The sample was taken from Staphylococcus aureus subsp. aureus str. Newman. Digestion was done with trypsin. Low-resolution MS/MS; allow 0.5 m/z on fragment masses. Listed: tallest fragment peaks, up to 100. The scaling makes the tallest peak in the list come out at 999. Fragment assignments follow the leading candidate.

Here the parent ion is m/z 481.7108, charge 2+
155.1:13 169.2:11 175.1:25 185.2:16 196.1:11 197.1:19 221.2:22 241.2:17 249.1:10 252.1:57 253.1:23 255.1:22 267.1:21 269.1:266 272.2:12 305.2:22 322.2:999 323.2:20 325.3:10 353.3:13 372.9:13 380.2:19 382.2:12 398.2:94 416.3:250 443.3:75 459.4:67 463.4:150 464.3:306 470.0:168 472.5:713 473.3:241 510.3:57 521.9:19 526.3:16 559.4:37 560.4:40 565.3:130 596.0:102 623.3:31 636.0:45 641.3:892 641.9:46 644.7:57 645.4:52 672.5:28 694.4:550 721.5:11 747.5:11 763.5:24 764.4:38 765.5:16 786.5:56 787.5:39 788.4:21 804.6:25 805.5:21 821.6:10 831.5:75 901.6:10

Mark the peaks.
y1 +R (175.1) | y2 +F (322.2) | y4 +QD (565.3) | y5 +E (694.4) | y6 +H (831.5) | y6^2 (416.3) | b2 +MH (269.1) | b3 +E (398.2) | b5 +QD (641.3) | y2-NH3 (305.2) | b2-NH3 (252.1) | b5-H2O (623.3) | precursor-H2O^2 (472.5)

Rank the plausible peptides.
MHEQDFR
ID confidence: confident, 99%
Lower-ranked matches: none

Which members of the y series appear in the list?
y1, y2, y4, y5 and y6.

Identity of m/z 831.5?
mz=831.5; ion=y6; description=the last 6 residues (HEQDFR), charge 1+

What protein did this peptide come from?
Uncharacterized protein (NWMN_0647, A0A0H3K6N5), residues 1 to 7.